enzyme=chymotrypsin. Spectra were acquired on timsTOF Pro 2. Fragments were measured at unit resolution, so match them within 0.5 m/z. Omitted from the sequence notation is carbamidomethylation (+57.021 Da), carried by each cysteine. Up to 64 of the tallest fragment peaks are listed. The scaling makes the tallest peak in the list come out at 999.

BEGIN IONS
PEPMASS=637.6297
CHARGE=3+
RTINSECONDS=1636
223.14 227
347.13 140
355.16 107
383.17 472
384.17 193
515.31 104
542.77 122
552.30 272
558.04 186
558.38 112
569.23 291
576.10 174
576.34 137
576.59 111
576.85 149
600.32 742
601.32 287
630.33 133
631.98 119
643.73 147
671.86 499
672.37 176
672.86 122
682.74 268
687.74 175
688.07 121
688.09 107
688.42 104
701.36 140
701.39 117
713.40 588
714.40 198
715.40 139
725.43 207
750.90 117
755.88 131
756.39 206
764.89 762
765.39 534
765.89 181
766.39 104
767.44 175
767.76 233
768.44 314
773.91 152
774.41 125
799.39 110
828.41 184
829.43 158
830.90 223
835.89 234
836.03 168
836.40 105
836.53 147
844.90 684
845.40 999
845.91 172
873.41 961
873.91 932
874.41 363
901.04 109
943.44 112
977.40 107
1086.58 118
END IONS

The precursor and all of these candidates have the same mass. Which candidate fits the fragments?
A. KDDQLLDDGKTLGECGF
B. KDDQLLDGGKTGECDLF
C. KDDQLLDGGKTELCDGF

Choose A, KDDQLLDDGKTLGECGF. Ion matches (b and y): 12 for A, 4 for B and 6 for C.

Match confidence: 0.99
Peak labels: y2 223.14, y3 383.17, y5 569.23, b5 600.32, b5 isotope 601.32, precursor-H2O 3+ 631.98, b12 2+ 671.86, b6 713.40, b6 isotope 714.40, b14-H2O 2+ 755.88, b14 2+ 764.89, b7 828.41, b15-H2O 2+ 835.89, b15 2+ 844.90, b16 2+ 873.41, b8 943.44